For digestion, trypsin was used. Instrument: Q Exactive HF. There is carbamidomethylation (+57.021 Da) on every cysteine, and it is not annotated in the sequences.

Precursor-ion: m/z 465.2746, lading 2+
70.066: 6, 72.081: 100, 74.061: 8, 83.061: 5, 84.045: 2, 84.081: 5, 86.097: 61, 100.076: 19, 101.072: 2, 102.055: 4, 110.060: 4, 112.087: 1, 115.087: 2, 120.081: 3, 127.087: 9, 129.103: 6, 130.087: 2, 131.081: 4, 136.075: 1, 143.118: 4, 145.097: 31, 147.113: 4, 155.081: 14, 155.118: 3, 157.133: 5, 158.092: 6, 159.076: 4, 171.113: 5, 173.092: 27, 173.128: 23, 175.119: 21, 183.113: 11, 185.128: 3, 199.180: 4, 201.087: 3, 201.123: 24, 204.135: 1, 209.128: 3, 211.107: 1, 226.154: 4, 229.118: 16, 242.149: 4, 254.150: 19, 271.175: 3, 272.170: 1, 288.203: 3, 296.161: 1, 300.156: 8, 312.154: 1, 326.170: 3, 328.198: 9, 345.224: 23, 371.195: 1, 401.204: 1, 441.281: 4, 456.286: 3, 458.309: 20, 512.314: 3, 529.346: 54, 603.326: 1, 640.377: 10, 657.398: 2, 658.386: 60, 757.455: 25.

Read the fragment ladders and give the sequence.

Since the precursor at m/z 465.2746 has charge 2+, its neutral mass is 928.535 Da.

y series (read from the C-terminus; start 19.018, water plus a proton):
y1 175.119: +156.101 = R
y2 288.203: +113.084 = L/I
y3 345.224: +57.021 = G
y4 458.309: +113.085 = L/I
y5 529.346: +71.037 = A
y6 658.386: +129.040 = E
y7 757.455: +99.069 = V
Mass difference, last y ion to MH+: 172.09 = a gap that fits A + T (order open)

Starting from a proton (1.007), the b series reads from the N-terminus:
b2 173.092: +172.085 = a gap that fits A + T (order open)
b4 401.204: +228.112 = a gap that fits D + L/I, or E + V, or M + P (order open)

What the steps support is [172.085 Da]VEALGLR; they leave the rest open. Read L as L or I.

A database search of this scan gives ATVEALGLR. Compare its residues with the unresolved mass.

172.085: AT, 172.085 by calculation
Its calculated mass is 928.534 Da, and the precursor gives 928.535.

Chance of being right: 99%
Assigned peaks: imm V (72.081), imm T (74.061), imm E-H2O (84.045), imm L/I (86.097), imm E (102.055), imm R-NH3 (112.087), internal LG-CO (143.118), a2 (145.097), b2-H2O (155.081), internal AL-CO (157.133), y1-NH3 (158.092), internal LG (171.113), b2 (173.092), internal TV-CO (173.128), y1 (175.119), internal TV-H2O (183.113), internal AL (185.128), internal EA (201.087), internal TV (201.123), internal VE-H2O (211.107), internal VE (229.118), internal ALG (242.149), b3-H2O (254.150), y2-NH3 (271.175), y2 (288.203), internal VEA (300.156), y3-NH3 (328.198), y3 (345.224), internal EALG (371.195), b4 (401.204), y4-NH3 (441.281), y4 (458.309), y5-NH3 (512.314), y5 (529.346), y6-H2O (640.377), y6 (658.386), y7 (757.455)